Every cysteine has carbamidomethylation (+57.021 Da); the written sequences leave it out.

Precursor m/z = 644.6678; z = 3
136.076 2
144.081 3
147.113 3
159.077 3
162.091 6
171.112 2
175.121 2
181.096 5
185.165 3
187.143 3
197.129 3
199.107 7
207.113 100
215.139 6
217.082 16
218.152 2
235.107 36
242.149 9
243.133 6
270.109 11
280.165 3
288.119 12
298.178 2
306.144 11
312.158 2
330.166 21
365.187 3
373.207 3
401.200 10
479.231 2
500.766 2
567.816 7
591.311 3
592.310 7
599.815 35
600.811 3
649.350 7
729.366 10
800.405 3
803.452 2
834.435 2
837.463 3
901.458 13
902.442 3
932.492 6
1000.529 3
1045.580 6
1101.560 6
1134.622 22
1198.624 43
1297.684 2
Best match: SFASDLIPTVTAHLNM[Oxidation]AK
ID confidence: 99%
PTMs: oxidation on M16
Molecular formula: C85H138N22O27S
Theoretical neutral mass: 1930.9822 Da
Precursor error: -0.4 ppm
Explained intensity: 70%
Bond coverage: 13 of 17
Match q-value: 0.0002
Neutral mass: 1930.982 Da
Peak annotations: a2 207.113, y11 1198.624, b2 235.107, y11^2 599.815, y11-CH4SO 1134.622, y8 901.458, b3 306.144, y6 729.366, y11-CH4SO^2 567.816, y5 592.310, internal-PT 199.107, y10 1101.560, internal-PT-H2O 181.096, y9 1000.529, internal-PTV-H2O 280.165, internal-TVTA 373.207, internal-AS 159.077, y8-CH4SO 837.463, y7 800.405, y3 365.187, y1 147.113, y11-NH3^2 591.311, y4 479.231, internal-PTV 298.178, internal-PT-CO 171.112, y9^2 500.766, y2 218.152

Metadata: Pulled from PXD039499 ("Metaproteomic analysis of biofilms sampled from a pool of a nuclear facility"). Digestion enzyme: trypsin. The instrument was Q Exactive HF.